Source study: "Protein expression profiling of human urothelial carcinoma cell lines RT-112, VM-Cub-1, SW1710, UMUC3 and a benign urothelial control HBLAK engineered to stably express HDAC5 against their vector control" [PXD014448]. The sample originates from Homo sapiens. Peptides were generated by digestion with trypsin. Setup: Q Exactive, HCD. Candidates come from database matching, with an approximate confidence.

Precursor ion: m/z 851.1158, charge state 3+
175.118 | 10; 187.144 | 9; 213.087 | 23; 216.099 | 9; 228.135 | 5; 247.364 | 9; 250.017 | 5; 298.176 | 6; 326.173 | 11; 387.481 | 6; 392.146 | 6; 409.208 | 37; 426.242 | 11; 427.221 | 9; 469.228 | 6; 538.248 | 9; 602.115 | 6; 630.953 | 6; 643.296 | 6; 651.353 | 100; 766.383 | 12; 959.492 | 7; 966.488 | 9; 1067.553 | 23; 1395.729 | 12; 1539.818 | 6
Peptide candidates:
#1 (-17.03)-QTITESSSLLLSQLTSLDPQGPPR (0.90)
Precursor error: +3.1 ppm
Bond coverage: 11 of 23
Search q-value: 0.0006
From protein: Integrator complex subunit 1 (INTS1, Q8N201)
Order not shown by the fragments: Q1-T2, E5-S6, S7-L11, S12-L14, S16-L17, P19-Q20, G21-P23
Assigned peaks: 175.118: y1, 213.087: b2, 216.099: int SQ, 298.176: a3, 326.173: b3, 409.208: b4-H2O, 426.242: y4, 427.221: b4, 538.248: b5-H2O, 643.296: b6, 651.353: y6, 766.383: y7, 966.488: y9, 1067.553: y10, 1395.729: y13